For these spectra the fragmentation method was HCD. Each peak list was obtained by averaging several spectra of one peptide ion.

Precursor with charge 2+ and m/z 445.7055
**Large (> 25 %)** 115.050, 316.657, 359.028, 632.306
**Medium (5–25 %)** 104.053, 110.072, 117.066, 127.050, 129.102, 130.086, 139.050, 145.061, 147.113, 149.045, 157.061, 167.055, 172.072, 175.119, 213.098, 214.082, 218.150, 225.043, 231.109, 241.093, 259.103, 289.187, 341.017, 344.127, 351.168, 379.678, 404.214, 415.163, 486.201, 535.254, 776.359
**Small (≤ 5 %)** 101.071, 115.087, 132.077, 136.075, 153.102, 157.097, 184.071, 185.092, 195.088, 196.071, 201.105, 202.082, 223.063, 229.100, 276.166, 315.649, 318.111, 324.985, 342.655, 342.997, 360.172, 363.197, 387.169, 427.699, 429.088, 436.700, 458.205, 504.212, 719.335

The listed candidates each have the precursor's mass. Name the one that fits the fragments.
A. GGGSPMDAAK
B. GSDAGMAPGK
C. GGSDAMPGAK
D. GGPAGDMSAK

Answer: A, GGGSPMDAAK. The number of matched b and y ions is 13 for A, 2 for B, 5 for C and 4 for D.

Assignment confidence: 99%
Assigned peaks: 104.053 [M immonium], 115.050 [b2], 117.066 [int GS-28], 127.050 [int GS-18], 129.102 [y1-18], 130.086 [y1-17], 145.061 [int GS], 147.113 [y1], 157.097 [int SP-28], 172.072 [b3], 184.071 [int GGS-18], 185.092 [int SP], 201.105 [int PM-28], 202.082 [int GGS], 218.150 [y2], 229.100 [int PM], 231.109 [a4], 241.093 [b4-18], 259.103 [b4], 289.187 [y3], 316.657 [y6(2+)], 318.111 [int MDA], 344.127 [int PMD], 351.168 [y7-18(2+)], 360.172 [y7(2+)], 379.678 [y8-18(2+)], 404.214 [y4], 415.163 [int PMDA], 436.700 [precursor-18(2+)], 486.201 [int PMDAA], 535.254 [y5], 632.306 [y6], 719.335 [y7], 776.359 [y8]